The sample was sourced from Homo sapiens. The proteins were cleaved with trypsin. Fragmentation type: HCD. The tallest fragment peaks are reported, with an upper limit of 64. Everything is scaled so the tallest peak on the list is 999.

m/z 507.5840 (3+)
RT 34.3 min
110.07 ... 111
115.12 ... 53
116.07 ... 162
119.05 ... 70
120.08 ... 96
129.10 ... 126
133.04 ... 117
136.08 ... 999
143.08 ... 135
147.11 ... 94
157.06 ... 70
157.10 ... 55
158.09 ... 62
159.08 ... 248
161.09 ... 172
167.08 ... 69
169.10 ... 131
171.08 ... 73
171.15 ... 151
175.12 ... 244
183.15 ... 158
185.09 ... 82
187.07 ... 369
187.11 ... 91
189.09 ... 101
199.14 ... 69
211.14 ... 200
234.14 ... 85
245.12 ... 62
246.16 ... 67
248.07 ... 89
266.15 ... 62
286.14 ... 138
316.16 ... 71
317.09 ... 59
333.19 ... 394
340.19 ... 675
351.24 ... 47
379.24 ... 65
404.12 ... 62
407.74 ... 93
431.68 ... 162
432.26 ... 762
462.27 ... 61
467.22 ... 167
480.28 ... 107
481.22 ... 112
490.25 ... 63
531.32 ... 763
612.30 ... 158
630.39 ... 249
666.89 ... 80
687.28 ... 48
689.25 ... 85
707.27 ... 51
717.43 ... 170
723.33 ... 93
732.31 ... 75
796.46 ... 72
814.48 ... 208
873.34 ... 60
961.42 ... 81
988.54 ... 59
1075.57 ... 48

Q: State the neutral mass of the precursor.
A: Take the m/z, subtract 1.00728, multiply what remains by 3, and you get 1519.730 Da.

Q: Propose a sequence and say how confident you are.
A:
* DAVC(+57.02)SSSPSVVVSAR [high]

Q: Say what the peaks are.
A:
Imm-C(cam) 133.04
internal SP-CO 157.10
y1-NH3 158.09
a2 159.08
internal SP-H2O 167.08
internal SV-H2O 169.10
internal VV-CO 171.15
y1 175.12
internal SP 185.09
b2 187.07
internal SV 187.11
internal VV 199.14
y2 246.16
internal C(+57.02)S 248.07
b3 286.14
y3-NH3 316.16
y3 333.19
y8(2+) 407.74
y4 432.26
y5 531.32
y6 630.39
b7-H2O 689.25
b7 707.27
y7 717.43
y8-H2O 796.46
y8 814.48
b9-H2O 873.34
y10 988.54
y11 1075.57

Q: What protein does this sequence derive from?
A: Desmoglein-3 (DSG3, P32926), residues 500 to 514.

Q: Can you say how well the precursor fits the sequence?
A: The error is +0.1 ppm relative to the theoretical m/z of 507.5840.

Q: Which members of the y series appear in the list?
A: y1, y2, y3, y4, y5, y6, y7, y8, y10 and y11.